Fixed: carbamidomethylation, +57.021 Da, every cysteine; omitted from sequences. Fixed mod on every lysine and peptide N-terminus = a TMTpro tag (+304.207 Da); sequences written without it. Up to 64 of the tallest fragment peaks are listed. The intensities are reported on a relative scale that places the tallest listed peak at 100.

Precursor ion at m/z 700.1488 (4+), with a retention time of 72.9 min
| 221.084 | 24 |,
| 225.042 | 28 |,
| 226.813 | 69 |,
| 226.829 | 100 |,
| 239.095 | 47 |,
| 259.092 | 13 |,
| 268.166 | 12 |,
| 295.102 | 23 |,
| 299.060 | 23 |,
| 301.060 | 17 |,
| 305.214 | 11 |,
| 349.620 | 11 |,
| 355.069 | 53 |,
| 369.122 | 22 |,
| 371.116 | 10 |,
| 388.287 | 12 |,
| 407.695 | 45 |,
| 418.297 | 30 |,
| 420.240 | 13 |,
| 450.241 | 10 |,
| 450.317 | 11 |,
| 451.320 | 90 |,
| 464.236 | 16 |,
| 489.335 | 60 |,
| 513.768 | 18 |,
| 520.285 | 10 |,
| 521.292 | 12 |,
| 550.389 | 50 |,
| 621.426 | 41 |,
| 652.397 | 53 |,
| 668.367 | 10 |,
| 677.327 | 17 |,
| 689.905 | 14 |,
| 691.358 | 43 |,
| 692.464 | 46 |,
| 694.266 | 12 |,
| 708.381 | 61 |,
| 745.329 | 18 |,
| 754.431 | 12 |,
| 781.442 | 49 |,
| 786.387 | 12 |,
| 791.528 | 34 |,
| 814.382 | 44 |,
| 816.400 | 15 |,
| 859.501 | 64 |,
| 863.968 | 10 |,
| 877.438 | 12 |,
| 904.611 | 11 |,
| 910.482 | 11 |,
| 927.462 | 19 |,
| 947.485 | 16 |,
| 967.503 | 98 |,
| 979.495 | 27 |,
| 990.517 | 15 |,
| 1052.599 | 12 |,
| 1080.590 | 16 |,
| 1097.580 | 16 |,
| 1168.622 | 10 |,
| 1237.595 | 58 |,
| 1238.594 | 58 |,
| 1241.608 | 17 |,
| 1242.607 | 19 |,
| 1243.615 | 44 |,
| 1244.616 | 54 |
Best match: IAYEEGLPLEAHEHIVAAVK
Posterior probability: 99%
Could also be: none
Modifications: only the fixed ones | Molecular formula: C116[13C]14H207N27[15N]4O36 | Precursor error: -0.4 ppm | Share of listed intensity explained: 39% | From protein: Putative transferase (Bd3156, Q6MIJ9) | Residues: 246-265 | Measured neutral mass: 2796.566 Da
Matched peaks: y1 +K (451.32), y2 +V (550.39), y3 +A (621.43), y4 +A (692.46), y5 +V (791.53), y6 +I (904.61), y10(2+) (689.91), y11(2+) +E (754.43), y13(2+) +PL (859.50), b1 +I (418.30), b2 +A (489.34), b3 +Y (652.40), b4 +E (781.44), b5 +E (910.48), b6 +G (967.50), b7 +L (1080.59), b14(2+) (947.49), a7 (1052.60), GLP internal (268.17), PLEAHE internal (677.33), tag ion (305.21)
Apparently also in the isolation window: DVGDWLYAR (2+, m/z 699.87): b4 (691.36), y5 (708.38), b5 (877.44), y8 (979.50), b6 (990.52)

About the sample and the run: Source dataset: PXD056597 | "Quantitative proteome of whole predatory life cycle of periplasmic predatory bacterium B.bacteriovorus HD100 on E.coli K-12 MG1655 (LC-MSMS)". The sample was prepared from Bdellovibrio bacteriovorus HD100. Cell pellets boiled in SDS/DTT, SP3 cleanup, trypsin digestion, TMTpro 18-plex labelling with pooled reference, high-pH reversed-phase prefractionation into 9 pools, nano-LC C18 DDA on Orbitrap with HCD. Sample details: strain: HD100 and K-12 MG1655; material: cell pellet; genotype: wild type; medium: Ca/HEPES buffer. Digestion protease: trypsin. MS used: Orbitrap Fusion Lumos.